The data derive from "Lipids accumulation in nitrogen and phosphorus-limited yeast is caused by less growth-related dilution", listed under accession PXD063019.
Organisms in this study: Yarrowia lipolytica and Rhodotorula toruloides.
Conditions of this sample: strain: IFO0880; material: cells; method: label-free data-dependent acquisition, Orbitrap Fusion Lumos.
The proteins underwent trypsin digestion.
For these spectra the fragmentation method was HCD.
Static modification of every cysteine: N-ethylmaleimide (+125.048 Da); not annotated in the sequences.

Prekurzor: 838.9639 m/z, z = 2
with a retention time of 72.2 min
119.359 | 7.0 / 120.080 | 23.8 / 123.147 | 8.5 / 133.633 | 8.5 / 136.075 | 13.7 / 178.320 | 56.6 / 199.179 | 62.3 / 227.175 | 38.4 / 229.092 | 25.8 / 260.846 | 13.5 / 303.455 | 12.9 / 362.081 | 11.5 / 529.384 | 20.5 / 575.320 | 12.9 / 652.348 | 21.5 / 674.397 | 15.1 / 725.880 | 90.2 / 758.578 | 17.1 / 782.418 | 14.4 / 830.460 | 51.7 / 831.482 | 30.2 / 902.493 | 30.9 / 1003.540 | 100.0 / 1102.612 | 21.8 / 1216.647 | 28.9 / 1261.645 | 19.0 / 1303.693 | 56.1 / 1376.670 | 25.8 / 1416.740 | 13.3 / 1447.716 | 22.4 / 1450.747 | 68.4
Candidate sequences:
1) LIFSNVTEEDILRK, almost certain, 99%
PTMs: none | Theoretical neutral mass: 1675.9145 Da | Mass error: -0.7 ppm | Share of listed intensity explained: 72% | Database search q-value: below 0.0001 | Measured neutral mass: 1675.913 Da | Termini: one end was not made by the enzyme | Order not fixed by the main ion series: E8-D10, L12-K14
Matched peaks: 120.080 [immonium F], 199.179 [a2], 227.175 [b2], 529.384 [y4], 575.320 [b5], 652.348 [y11^2+], 674.397 [b6], 725.880 [y12^2+], 782.418 [y13^2+], 830.460 [precursor-NH3^2+], 902.493 [y7], 1003.540 [y8], 1102.612 [y9], 1216.647 [y10], 1261.645 [b11], 1303.693 [y11], 1450.747 [y12]